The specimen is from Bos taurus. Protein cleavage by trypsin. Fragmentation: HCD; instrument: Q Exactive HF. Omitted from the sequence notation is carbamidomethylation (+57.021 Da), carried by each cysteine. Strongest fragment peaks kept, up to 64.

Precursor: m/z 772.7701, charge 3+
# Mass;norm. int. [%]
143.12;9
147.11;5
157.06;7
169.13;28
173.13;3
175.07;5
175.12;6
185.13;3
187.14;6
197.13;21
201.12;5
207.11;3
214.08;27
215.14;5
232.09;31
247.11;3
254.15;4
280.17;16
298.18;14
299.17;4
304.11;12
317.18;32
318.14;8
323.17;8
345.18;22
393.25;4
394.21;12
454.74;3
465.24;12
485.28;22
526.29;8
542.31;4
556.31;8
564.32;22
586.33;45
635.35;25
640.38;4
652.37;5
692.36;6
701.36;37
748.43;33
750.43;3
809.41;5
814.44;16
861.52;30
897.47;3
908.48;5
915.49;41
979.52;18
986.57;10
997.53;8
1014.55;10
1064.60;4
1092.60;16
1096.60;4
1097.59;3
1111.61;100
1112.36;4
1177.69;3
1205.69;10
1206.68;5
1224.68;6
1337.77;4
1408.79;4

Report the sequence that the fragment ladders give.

From precursor m/z 772.7701 and charge 3+, the neutral mass comes to 2315.288 Da.

y ladder, read from the C-terminal end, beginning with water plus a proton (19.018):
y1 175.12: +156.10 = R
y(n) 485.28: +310.16 = unidentified residues
y(n) 586.33: +101.05 = T
y(n) 701.36: +115.03 = D
y(n) 814.44: +113.08 = L/I
y(n) 915.49: +101.05 = T
y(n) 1014.55: +99.06 = V
y(n) 1111.61: +97.06 = P
y(n) 1224.68: +113.07 = L/I
y(n) 1337.77: +113.09 = L/I
Delta mass, final y ion to intact peptide (MH+): 978.53 = unidentified residues

b ions: N-terminus first, starting mass one proton (1.007):
b2 175.07: +174.06 = possibly S + S
b3 232.09: +57.02 = G
b4 345.18: +113.09 = L/I
b(n) 809.41: +464.23 = unidentified residues
b(n) 908.48: +99.07 = V
b(n) 979.52: +71.04 = A
b(n) 1092.60: +113.08 = L/I
b(n) 1205.69: +113.09 = L/I

These steps get as far as [174.06]GL[464.23]VALLPVTLDT[310.16]R, leaving the gaps open. Read L as L or I.

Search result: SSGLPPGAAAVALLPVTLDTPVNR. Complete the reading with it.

SS weighs 174.064, for the gap of 174.06.
PPGAAA weighs 464.238, for the gap of 464.23.
PVN weighs 310.164, for the gap of 310.16.
Total: 2315.285 Da calculated, 2315.288 Da from the precursor.

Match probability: 99%
Fragment matches:
mz,ion
157.06,b2-H2O
169.13,int. PV-CO
173.13,int. VT-CO
175.07,b2
175.12,y1
185.13,int. AL
187.14,int. TL-CO
197.13,int. PV
201.12,int. VT
214.08,b3-H2O
215.14,int. TL
232.09,b3
280.17,int. PVT-H2O
298.18,int. PVT
317.18,a4
323.17,int. PPGA
345.18,b4
394.21,int. PPGAA
465.24,int. PPGAAA
485.28,y4
526.29,int. PVTLD
556.31,y10²⁺
586.33,y5
701.36,y6
809.41,b10
814.44,y7
897.47,y8-H2O
908.48,b11
915.49,y8
979.52,b12
986.57,y20²⁺
997.53,y9-NH3
1014.55,y9
1092.60,b13
1111.61,y10
1177.69,a14
1205.69,b14
1206.68,y11-H2O
1224.68,y11
1337.77,y12